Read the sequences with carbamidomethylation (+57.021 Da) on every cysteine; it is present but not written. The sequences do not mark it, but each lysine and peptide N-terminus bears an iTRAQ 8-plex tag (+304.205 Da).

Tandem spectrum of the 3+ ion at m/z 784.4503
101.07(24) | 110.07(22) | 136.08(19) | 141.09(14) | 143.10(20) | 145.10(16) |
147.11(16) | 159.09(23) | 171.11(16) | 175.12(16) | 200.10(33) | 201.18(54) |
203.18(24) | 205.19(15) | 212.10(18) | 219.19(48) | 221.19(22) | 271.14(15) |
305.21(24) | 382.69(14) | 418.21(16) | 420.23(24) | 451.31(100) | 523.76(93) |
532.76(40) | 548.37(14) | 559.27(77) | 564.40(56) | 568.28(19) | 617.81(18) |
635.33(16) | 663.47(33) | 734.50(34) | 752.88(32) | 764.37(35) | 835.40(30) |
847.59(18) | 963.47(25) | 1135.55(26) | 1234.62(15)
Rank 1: DSQEAQTAVAQALAVLK, almost certain, 99%
Formula: C88[13C]14H175N27[15N]2O33; Theoretical neutral mass: 2350.3317 Da; Intensity explained: 41%; Bonds covered: 12 of 16; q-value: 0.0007; Neutral mass: 2350.329 Da
Peak labels: 101.07 -> imm(Q); 271.14 -> internal AQA; 305.21 -> tag ion; 420.23 -> b1; 451.31 -> y1; 564.40 -> y2; 635.33 -> b3; 663.47 -> y3; 734.50 -> y4; 764.37 -> b4; 835.40 -> b5; 847.59 -> y5; 963.47 -> b6; 1135.55 -> b8; 1234.62 -> b9

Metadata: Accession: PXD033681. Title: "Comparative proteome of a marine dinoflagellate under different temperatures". The analysed material came from Prorocentrum donghaiense. The sample: material: cells; medium: K medium in filtered seawater (30 psu); itraq mix: 19, 22, 25 and 28 °C, two biological replicates each. Proteins were digested with trypsin. The mass spectrometer used was Q Exactive, with HCD as the fragmentation method.